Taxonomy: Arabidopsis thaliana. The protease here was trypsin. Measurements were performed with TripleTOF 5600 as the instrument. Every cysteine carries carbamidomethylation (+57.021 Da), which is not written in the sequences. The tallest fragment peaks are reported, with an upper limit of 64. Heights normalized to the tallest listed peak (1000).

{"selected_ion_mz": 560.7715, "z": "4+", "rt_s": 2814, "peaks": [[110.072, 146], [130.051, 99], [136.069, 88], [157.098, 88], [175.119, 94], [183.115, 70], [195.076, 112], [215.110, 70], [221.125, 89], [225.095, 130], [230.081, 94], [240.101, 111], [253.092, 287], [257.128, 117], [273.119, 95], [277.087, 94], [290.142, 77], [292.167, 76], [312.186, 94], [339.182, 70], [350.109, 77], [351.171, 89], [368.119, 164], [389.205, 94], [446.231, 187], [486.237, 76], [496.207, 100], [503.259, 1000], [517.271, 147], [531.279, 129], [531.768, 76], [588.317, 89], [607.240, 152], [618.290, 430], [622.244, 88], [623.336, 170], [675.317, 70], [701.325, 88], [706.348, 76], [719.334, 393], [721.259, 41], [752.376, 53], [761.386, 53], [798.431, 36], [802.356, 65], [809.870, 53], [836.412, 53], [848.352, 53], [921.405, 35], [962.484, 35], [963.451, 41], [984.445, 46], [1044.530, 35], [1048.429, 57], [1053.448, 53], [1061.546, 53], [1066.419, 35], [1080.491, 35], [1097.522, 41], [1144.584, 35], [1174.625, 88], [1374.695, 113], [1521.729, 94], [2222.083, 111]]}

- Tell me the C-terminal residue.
  The residue is arginine (R).

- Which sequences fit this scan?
  #1 DHDKPIQQVIAEM[Oxidation]TDGGVDR (0.99)

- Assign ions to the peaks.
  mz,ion
503.26,y5
618.29,y6
719.33,y7
253.09,b2
446.23,y4
623.34,b11²⁺
368.12,b3
110.07,immonium H
225.10,a2
531.28,b9²⁺
1374.70,b12
240.10,b4-NH3²⁺
496.21,b4
273.12,y2-NH3
175.12,y1
277.09,internal EM[Oxidation]
1521.73,b13
351.17,y7-H2O²⁺
157.10,internal GV
701.33,y7-H2O
1174.63,b10
350.11,b3-H2O
290.14,y2
486.24,y5-NH3
706.35,b6
215.11,y4-NH3²⁺
1048.43,y10-H2O
752.38,b13-H2O²⁺
761.39,b13²⁺
848.35,y8-H2O
1061.55,b9
962.48,b8
1044.53,b9-NH3

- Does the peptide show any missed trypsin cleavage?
  None.

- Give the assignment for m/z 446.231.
  m/z 446.231 is assigned as y4, that is, the last 4 residues (GVDR), charge 1+.

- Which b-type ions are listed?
  b2, b3, b4, b6, b8, b9, b10, b11, b12 and b13.